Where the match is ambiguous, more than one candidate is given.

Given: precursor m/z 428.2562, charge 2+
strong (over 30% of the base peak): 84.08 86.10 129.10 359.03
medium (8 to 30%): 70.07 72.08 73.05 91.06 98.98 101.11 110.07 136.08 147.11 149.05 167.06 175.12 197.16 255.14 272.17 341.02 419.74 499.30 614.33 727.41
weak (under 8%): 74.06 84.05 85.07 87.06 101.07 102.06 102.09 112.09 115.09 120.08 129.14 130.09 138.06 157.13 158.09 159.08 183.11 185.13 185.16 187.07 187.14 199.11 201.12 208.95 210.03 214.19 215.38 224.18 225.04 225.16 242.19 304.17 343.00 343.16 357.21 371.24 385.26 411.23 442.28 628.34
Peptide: KLDNLPR
Probability: 99%
Other candidates: none
Elemental formula: C37H66N12O11; Monoisotopic mass: 854.4974 Da; Matched intensity: 42%; Bonds covered: 6 of 6; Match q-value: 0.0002; Protein: Ribosomal protein L35, isoform CRA_b (Esi_0026_0025, D8LJI2); Protein's organism: Ectocarpus siliculosus
Assigned peaks: P immonium = 70.07, K-NH3 immonium = 84.08, L/I immonium = 86.10, N immonium = 87.06, a(1) = 101.11, R-NH3 immonium = 112.09, y(1)-NH3 = 158.09, y(1) = 175.12, a(2) = 214.19, b(2)-H2O = 224.18, b(2)-NH3 = 225.16, b(2) = 242.19, y(2)-NH3 = 255.14, y(2) = 272.17, int. LDN = 343.16, b(3) = 357.21, y(3) = 385.26, parent-NH3++ = 419.74, y(4) = 499.30, y(5) = 614.33, y(6) = 727.41

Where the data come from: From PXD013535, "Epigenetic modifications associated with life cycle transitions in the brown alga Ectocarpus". Sample organism: Ectocarpus siliculosus. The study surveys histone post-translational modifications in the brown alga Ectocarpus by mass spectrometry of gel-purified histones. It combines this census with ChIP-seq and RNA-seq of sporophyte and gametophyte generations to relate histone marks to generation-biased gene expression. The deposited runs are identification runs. Sample conditions: strain: Ec32; material: histones from isolated nuclei; extract: acid-extracted histones, SDS-PAGE gel band, protease digest. Digestion: trypsin. Run on Q Exactive HF-X, fragmented with HCD.